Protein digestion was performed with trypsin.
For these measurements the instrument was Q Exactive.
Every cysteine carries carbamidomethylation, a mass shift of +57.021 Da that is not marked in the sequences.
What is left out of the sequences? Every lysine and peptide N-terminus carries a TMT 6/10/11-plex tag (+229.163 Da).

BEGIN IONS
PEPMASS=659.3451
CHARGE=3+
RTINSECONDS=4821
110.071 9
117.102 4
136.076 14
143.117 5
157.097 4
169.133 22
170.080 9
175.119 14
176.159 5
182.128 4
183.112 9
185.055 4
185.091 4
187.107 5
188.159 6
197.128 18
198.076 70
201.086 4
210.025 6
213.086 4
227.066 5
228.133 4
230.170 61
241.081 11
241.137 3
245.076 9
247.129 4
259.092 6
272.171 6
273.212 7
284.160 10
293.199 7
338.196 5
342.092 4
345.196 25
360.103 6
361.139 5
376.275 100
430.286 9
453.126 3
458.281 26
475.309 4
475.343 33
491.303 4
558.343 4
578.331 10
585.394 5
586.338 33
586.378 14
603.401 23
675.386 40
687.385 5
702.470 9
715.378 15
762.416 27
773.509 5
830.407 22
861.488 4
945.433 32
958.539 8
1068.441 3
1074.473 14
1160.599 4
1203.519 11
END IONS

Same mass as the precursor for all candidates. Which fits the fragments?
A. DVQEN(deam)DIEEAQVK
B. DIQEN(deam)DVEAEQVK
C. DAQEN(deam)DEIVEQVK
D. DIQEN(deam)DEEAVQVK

Option: D; peptide: DIQEN(deam)DEEAVQVK. Matching the b and y ions to the spectrum gives 4 for A, 9 for B, 4 for C and 13 for D.

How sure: 0.99
Labelled peaks: 376.275 [y1 +K], 475.343 [y2 +V], 603.401 [y3 +Q], 702.470 [y4 +V], 773.509 [y5 +A], 345.196 [b1 +D], 458.281 [b2 +I], 586.338 [b3 +Q], 715.378 [b4 +E], 830.407 [b5 +N(deam)], 945.433 [b6 +D], 1074.473 [b7 +E], 1203.519 [b8 +E], 585.394 [y3-H2O], 586.378 [y3-NH3], 430.286 [a2], 558.343 [a3], 687.385 [a4], 201.086 [internal EA], 227.066 [internal EN(deam)-H2O], 228.133 [internal VQ], 241.081 [internal EE-H2O], 245.076 [internal EN(deam)], 259.092 [internal EE], 342.092 [internal EN(deam)D-H2O], 360.103 [internal EN(deam)D], 230.170 [tag ion]